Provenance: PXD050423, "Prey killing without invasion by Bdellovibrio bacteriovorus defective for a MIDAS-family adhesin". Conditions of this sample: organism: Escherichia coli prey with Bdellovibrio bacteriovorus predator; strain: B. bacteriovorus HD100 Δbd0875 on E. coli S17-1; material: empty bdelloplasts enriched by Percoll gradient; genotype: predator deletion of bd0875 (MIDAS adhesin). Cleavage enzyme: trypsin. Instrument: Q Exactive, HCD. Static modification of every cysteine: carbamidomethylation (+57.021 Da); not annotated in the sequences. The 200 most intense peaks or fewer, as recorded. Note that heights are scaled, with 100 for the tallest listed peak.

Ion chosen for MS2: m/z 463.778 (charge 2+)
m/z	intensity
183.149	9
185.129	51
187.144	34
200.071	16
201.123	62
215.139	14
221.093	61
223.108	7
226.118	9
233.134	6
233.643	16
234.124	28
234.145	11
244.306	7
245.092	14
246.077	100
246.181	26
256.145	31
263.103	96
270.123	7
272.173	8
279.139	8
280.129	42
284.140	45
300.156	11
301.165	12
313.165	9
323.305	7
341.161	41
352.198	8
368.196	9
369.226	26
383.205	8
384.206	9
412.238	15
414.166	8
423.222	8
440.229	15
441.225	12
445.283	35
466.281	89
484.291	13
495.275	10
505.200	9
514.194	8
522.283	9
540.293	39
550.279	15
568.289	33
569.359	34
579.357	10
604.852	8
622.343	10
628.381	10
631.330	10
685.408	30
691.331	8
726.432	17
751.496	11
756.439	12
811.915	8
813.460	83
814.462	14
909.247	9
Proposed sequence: SIFLPPPR
Confidence: 0.90
Monoisotopic mass: 925.5385 Da
Explained intensity: 16%
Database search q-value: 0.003
Measured neutral mass: 925.541 Da
Termini: one end was not made by the enzyme
Order taken from the database: S1-I2, P7-R8
Assigned peaks: [(466.281, "y4"), (201.123, "b2"), (369.226, "y3"), (726.432, "y6"), (233.643, "y4^2"), (579.357, "y5"), (352.198, "y3-NH3"), (272.173, "y2")]
Probable second peptide in the scan: IGAGPWVVK [z=2] - y2 246.181, y5 628.381, y6 685.408, y7 756.439, y8 813.460